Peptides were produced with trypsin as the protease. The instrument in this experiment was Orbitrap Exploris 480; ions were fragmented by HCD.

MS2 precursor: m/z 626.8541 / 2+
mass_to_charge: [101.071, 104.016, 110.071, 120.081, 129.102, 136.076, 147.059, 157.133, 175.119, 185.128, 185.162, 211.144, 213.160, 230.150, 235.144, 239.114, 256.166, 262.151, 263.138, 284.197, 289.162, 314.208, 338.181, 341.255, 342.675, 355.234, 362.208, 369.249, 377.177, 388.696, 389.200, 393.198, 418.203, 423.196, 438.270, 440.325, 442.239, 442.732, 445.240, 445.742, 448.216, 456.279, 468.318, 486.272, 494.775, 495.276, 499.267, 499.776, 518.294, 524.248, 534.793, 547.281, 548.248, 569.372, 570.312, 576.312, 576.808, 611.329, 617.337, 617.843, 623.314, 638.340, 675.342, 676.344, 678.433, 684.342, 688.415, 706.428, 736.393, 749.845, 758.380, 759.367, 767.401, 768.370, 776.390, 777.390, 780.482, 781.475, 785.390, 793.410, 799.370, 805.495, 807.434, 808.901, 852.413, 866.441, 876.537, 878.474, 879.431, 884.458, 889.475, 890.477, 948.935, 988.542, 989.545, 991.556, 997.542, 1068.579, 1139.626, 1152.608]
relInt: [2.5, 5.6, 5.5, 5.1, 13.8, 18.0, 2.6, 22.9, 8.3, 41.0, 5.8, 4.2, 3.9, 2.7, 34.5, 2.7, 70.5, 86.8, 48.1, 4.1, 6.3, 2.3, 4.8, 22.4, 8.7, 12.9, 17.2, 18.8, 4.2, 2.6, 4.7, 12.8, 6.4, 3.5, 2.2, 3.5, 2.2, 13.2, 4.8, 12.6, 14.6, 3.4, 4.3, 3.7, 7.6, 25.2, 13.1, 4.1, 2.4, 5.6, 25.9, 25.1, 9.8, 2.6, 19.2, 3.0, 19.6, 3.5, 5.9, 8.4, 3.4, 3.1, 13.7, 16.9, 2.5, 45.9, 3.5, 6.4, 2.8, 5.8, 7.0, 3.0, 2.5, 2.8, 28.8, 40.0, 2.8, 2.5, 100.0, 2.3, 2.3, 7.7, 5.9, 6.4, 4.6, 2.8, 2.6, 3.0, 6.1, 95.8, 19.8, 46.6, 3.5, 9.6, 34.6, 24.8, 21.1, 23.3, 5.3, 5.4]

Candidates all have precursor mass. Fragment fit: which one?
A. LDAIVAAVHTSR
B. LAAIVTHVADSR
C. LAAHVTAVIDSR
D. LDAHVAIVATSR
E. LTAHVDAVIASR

Selected: B, LAAIVTHVADSR. Matched fragment ions of the b and y series: 5 for A, 24 for B, 13 for C, 5 for D and 6 for E.

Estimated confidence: 99%
Peak assignments: {"y1": 175.119, "y2": 262.151, "y3": 377.177, "y4": 448.216, "y5": 547.281, "y6": 684.342, "y6^2+": 342.675, "y7": 785.390, "y7^2+": 393.198, "y8": 884.458, "y8^2+": 442.732, "y9": 997.542, "y10": 1068.579, "y10^2+": 534.793, "y11": 1139.626, "y11^2+": 570.312, "b2": 185.128, "b3": 256.166, "b4": 369.249, "b5": 468.318, "b7": 706.428, "b8": 805.495, "b9": 876.537, "b10": 991.556, "y7-NH3": 768.370, "y8-H2O": 866.441, "b7-H2O": 688.415, "a2": 157.133, "a4": 341.255, "a5": 440.325, "a7": 678.433, "prec-H2O^2+": 617.843, "int IV": 213.160, "int TH": 239.114, "int AIV": 284.197, "int IVT": 314.208, "int VTH": 338.181, "int AAIV": 355.234, "int HVAD": 423.196, "imm. H": 110.071}